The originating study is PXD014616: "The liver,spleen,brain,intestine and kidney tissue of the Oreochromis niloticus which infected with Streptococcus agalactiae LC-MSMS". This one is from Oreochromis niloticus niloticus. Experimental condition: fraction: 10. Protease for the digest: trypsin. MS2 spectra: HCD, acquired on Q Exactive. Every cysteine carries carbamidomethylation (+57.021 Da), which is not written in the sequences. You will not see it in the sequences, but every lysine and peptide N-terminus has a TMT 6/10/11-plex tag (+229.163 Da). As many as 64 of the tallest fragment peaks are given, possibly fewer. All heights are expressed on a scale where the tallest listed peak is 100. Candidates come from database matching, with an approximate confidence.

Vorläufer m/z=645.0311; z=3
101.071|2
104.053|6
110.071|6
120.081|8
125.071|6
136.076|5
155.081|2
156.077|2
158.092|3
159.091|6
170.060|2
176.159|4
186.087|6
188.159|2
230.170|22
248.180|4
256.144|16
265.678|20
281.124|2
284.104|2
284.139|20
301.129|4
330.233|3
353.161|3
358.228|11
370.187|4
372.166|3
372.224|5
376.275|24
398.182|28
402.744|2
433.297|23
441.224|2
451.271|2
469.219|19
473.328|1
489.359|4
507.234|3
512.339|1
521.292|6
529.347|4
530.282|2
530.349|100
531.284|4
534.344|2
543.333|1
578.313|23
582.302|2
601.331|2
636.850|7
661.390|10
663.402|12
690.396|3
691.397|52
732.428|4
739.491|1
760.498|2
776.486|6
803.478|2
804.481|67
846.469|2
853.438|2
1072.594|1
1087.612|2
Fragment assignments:
376.28	y1 +K
433.30	y2 +G
530.35	y3 +P
265.68	y3 2+
661.39	y4 +M
732.43	y5 +A
846.47	y6 +N
358.23	b1 +Q
521.29	b2 +Y
578.31	b3 +G
691.40	b4 +L
804.48	b5 +L
1087.61	b7 +PW
512.34	y3-H2O
330.23	a1
663.40	a4
776.49	a5
155.08	internal PG
158.09	internal NA-CO
186.09	internal NA
256.14	internal PW-CO
284.14	internal PW
301.13	internal WN
372.17	internal WNA
398.18	internal PWN
469.22	internal PWNA
101.07	immonium Q
104.05	immonium M
136.08	immonium Y
159.09	immonium W
230.17	intact tag
Sequence: QYGLLPWNAMPGK (prob. 99%)
PTMs: only the fixed ones; Share of listed intensity explained: 84%; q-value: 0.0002; Source protein: Proteolipid protein 1b (PLP1, A0A669CFJ2); Location: 186-198; Taxon: Oreochromis niloticus; Observed mass: 1932.071 Da